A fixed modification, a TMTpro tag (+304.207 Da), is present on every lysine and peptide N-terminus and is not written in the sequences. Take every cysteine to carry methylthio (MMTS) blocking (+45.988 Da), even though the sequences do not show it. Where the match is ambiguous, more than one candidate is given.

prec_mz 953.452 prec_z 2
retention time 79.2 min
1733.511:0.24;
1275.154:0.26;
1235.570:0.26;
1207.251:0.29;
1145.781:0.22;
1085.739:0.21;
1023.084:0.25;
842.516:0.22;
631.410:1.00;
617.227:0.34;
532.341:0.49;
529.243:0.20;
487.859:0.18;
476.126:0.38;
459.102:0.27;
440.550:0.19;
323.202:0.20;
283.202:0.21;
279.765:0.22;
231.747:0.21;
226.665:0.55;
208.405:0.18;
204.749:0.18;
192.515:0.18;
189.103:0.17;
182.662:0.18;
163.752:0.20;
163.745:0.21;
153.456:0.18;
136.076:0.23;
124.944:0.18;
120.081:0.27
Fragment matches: 532.341 b(2), 631.410 b(3), 842.516 b(5), 1235.570 b(8), 476.126 int PNCD, 120.081 immonium F, 136.076 immonium Y
Possible peptides:
#1 VQVPNCDEIFYAGT: 65%

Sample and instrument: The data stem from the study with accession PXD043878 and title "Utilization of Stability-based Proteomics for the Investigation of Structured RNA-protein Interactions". The sample analysed here came from Homo sapiens. Sample conditions: strain: LNCaP; material: nuclear lysate. Enzyme: trypsin. These are HCD spectra acquired on Orbitrap Exploris 480.